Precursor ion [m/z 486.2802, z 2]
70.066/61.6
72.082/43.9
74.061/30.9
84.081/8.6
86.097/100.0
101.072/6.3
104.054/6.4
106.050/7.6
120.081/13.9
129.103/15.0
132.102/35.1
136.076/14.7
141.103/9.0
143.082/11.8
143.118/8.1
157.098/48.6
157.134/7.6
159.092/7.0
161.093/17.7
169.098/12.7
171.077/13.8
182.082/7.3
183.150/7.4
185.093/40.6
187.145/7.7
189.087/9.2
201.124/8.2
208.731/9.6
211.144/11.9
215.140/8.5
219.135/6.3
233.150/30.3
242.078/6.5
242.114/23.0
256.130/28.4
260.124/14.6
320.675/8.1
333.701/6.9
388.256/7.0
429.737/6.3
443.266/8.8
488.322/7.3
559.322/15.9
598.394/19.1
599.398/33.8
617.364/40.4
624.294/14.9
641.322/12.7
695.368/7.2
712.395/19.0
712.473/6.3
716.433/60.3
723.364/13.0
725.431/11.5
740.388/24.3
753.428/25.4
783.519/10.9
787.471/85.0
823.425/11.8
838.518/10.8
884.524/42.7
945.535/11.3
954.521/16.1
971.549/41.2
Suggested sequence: SPAVERLIS - 99%
Modifications: none | Chemical formula: C42H74N12O14 | Calculated mass: 970.5447 Da | Precursor mass error: +1.1 ppm | Share of listed intensity explained: 54% | Bonds covered: 8 of 8 | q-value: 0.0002 | Source protein: Zinc phosphodiesterase ELAC protein 2 (ELAC2, Q9BQ52) | Observed mass: 970.546 Da | Order not fixed by the main ion series: none
Interpreted peaks: 106.050 [y1] | 219.135 [y2] | 488.322 [y4] | 617.364 [y5] | 716.433 [y6] | 787.471 [y7] | 884.524 [y8] | 185.093 [b2] | 256.130 [b3] | 320.675 [b6²⁺] | 753.428 [b7] | 201.124 [y2-H2O] | 157.098 [a2] | 725.431 [a7] | 971.549 [precursor] | 141.103 [internal PA-CO] | 169.098 [internal PA] | 70.066 [imm. P] | 72.082 [imm. V] | 86.097 [imm. L/I]

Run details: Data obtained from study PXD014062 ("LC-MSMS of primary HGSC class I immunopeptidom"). Source species: Homo sapiens. Recorded for this sample: material: ovarian tumor tissue; clinical group: high-grade serous ovarian carcinoma; extract: MHC class I immunoprecipitated peptides (W6/32). The workflow contained no protease digestion step. Spectra were acquired on Q Exactive HF.